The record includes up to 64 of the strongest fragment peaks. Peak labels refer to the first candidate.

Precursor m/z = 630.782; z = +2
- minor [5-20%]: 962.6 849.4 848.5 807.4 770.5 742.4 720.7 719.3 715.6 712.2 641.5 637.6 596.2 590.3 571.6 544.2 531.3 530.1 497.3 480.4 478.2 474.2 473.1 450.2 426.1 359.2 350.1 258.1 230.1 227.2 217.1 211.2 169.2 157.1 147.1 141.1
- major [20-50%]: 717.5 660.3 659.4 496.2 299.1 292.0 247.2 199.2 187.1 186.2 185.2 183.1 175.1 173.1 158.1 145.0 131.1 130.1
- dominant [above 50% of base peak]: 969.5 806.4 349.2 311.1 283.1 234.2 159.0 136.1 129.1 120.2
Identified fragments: y1 = 147.1; y2 = 234.2; y3 = 349.2; y4 = 496.2; y5 = 659.4; y6 = 806.4; y7 = 969.5; b2 = 145.0; b3 = 292.0; y1-H2O = 129.1; y2-NH3 = 217.1; immonium F = 120.2; immonium Y = 136.1; y3 iso1 = 350.1; y4 iso1 = 497.3; y5 iso1 = 660.3; y6 iso1 = 807.4
Candidates:
1) SGFYFYFDSK (confident, 99%)
Modifications: none | Monoisotopic mass: 1259.5499 Da | Intensity explained: 42% | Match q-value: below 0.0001 | Precursor neutral mass: 1259.549 Da | Residues whose order the peaks leave open: S1-G2

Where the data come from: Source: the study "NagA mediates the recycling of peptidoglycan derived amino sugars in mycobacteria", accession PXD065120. The sample derives from Mycolicibacterium smegmatis. Sample details: material: whole cells; medium: Middlebrook 7H9; time: mid-exponential phase (OD600 0.8); genotype: wild type. Protein digestion was performed with trypsin. Instrument of acquisition: Orbitrap Fusion. Fragment m/z values are accurate only to about 0.5.